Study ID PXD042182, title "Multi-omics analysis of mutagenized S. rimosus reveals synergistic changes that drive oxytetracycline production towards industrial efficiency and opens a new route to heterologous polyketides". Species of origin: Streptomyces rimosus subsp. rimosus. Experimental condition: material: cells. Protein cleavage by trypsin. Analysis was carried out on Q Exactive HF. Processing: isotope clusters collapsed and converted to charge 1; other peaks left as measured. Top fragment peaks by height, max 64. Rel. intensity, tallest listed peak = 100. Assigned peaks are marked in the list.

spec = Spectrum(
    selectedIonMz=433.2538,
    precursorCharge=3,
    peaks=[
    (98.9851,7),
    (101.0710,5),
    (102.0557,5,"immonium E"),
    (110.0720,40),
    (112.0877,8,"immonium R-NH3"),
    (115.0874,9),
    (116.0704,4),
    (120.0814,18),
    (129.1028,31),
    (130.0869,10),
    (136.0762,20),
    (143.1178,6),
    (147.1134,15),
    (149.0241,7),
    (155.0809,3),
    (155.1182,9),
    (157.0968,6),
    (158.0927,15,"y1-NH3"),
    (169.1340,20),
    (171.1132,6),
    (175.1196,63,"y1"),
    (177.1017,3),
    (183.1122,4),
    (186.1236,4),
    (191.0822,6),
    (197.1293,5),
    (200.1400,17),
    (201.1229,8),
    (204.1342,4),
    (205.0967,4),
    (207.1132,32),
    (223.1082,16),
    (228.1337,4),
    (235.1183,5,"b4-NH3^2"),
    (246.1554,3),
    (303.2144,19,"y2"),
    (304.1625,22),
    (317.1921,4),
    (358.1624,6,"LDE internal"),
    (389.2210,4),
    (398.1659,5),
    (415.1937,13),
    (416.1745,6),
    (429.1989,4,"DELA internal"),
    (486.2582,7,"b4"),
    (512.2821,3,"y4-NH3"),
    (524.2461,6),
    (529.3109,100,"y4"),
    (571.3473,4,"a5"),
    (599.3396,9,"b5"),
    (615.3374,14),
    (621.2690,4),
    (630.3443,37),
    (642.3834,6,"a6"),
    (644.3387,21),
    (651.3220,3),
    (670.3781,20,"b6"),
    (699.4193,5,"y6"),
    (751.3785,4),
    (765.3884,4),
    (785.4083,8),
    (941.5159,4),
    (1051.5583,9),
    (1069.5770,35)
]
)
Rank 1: KLDELAVPEKR (prob. 0.99)
Error: -0.4 ppm; Bonds covered: 6 of 10; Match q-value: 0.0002; Protein's organism: Streptomyces rimosus; Precursor neutral mass: 1296.740 Da